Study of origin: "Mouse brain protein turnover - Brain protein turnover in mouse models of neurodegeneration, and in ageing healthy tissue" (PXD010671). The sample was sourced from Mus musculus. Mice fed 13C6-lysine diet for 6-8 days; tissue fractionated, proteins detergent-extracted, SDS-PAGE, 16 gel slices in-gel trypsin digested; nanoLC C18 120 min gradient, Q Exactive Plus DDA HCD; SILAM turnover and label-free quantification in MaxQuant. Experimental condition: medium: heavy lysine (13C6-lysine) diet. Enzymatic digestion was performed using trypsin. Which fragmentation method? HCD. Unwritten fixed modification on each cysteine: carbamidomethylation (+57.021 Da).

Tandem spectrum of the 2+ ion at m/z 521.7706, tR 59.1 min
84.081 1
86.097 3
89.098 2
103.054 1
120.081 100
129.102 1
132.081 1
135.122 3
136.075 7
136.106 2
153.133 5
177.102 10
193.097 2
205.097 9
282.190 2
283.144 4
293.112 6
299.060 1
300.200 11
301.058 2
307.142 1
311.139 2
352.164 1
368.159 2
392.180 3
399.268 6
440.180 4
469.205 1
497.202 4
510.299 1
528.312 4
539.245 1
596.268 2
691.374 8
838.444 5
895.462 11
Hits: {"FGFYEVFK(+6.02)": "99%"}
Modified residues: a heavy SILAC label on K8
Molecular formula: C48[13C]6H69N9O12
Theoretical neutral mass: 1041.5267 Da
Mass error: -0.0 ppm
Share of listed intensity explained: 92%
Bond coverage: 7 of 7
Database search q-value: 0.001
Protein: Solute carrier family 25 member 3 (Slc25a3, Q8VEM8)
Neutral mass: 1041.527 Da
Assignments: {"y1": 153.133, "y2": 300.200, "y3": 399.268, "y4": 528.312, "y5": 691.374, "y6": 838.444, "y7": 895.462, "b2": 205.097, "b3": 352.164, "y1-H2O": 135.122, "y1-NH3": 136.106, "y2-H2O": 282.190, "y4-H2O": 510.299, "a2": 177.102, "FY-CO internal": 283.144, "YE internal": 293.112, "FY internal": 311.139, "GFY internal": 368.159, "YEV internal": 392.180, "FYE internal": 440.180, "GFYE internal": 497.202, "FYEV internal": 539.245, "imm F": 120.081, "imm Y": 136.075}